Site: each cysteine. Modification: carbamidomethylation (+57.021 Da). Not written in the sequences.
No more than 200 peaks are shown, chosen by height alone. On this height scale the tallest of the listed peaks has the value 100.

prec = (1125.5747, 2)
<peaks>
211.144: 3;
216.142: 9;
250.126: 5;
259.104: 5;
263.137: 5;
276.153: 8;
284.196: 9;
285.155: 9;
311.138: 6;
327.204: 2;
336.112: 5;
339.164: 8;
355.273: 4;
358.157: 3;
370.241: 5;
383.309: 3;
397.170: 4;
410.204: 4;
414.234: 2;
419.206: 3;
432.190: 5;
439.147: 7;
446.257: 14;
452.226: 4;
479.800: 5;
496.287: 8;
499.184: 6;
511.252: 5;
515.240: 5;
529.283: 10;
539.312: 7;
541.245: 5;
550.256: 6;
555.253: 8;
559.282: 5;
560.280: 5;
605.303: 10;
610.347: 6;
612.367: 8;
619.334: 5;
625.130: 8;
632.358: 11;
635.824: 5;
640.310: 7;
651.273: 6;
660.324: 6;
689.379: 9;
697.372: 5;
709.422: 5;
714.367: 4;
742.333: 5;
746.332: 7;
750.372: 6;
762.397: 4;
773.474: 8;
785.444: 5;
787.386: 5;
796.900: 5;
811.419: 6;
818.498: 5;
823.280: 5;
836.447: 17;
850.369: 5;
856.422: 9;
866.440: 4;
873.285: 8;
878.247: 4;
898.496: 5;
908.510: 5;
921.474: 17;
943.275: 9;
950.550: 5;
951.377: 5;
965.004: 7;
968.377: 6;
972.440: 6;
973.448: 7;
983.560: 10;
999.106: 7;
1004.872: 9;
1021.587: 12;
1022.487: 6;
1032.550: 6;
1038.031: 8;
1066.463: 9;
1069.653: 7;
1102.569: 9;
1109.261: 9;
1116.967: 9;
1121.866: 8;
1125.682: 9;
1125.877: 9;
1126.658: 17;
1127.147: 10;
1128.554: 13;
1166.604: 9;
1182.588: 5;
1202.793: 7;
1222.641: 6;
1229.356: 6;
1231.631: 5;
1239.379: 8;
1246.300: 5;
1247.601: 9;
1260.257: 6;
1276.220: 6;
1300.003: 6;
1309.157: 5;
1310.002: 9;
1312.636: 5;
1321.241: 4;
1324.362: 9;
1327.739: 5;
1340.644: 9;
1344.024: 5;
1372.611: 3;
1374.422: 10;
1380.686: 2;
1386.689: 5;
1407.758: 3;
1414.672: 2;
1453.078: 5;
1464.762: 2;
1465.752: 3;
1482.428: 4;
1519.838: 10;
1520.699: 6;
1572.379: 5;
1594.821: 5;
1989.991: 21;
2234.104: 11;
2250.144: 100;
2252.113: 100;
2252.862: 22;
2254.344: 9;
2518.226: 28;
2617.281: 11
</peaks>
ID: VYFFTQGELDTLFTAAGLEK
Confidence: very likely, 90%
Formula: C106H156N22O32
Calculated mass: 2249.1256 Da
Precursor mass error: +4.1 ppm
Backbone bonds with an ion: 9 of 19
Neutral mass: 2249.135 Da
Peaks accounted for: 276.153: y2, 446.257: y4, 689.379: y7, 836.447: y8, 1464.762: y14, 796.900: y15++, 263.137: b2, 410.204: b3, 972.440: b8, 1414.672: b12, 640.310: b5-H2O, 1386.689: a12, 973.448: b8 M+1

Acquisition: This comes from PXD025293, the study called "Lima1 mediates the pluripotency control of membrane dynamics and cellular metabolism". Sample source (organism): Mus musculus. The sample: treatment: proximity-dependent biotinylation of Lima1 interactors; extract: anti-biotin antibody enrichment of biotinylated peptides. Proteins were subjected to digestion with trypsin. MS instrument: timsTOF Pro. Multiply charged fragments may be listed at their singly charged m/z, since the data were charge-deconvoluted.